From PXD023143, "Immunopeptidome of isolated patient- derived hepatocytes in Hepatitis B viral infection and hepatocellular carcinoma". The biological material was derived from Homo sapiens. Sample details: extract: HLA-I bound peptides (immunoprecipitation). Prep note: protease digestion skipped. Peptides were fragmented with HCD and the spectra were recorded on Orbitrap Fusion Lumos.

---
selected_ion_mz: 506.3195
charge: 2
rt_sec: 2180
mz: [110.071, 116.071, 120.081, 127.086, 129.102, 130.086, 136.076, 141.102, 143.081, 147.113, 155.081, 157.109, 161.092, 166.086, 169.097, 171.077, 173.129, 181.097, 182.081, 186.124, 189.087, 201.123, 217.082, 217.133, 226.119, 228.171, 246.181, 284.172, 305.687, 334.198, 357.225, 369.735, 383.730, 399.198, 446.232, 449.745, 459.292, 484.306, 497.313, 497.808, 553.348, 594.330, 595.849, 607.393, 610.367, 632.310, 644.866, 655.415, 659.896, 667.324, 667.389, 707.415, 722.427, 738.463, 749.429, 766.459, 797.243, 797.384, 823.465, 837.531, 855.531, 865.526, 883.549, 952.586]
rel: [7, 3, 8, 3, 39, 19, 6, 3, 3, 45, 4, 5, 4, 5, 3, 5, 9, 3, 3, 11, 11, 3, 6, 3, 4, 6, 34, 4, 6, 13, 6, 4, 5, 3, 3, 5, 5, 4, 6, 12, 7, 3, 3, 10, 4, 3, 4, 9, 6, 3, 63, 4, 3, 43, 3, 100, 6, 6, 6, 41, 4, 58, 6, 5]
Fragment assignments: 766.459 -> b8, 667.389 -> b7, 865.526 -> b9, 147.113 -> y1, 738.463 -> a8, 837.531 -> a9, 129.102 -> y1-H2O, 246.181 -> y2, 130.086 -> y1-NH3, 334.198 -> b7(2+), 497.808 -> prec-NH3(2+), 173.129 -> int. TV-CO, 655.415 -> y7, 553.348 -> b5, 497.313 -> prec-H2O(2+), 357.225 -> b3, 305.687 -> b6(2+), 228.171 -> y2-H2O, 383.730 -> b8(2+), 459.292 -> y5, 855.531 -> y9, 610.367 -> b6, 749.429 -> b8-NH3, 201.123 -> int. TV
Top hit: RTVPVGGVVK
Reliability: high
Elemental formula: C45H82N14O12
Calculated monoisotopic mass: 1010.6237 Da
Error: +0.8 ppm
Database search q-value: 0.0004
Taxon: Homo sapiens
Observed mass: 1010.624 Da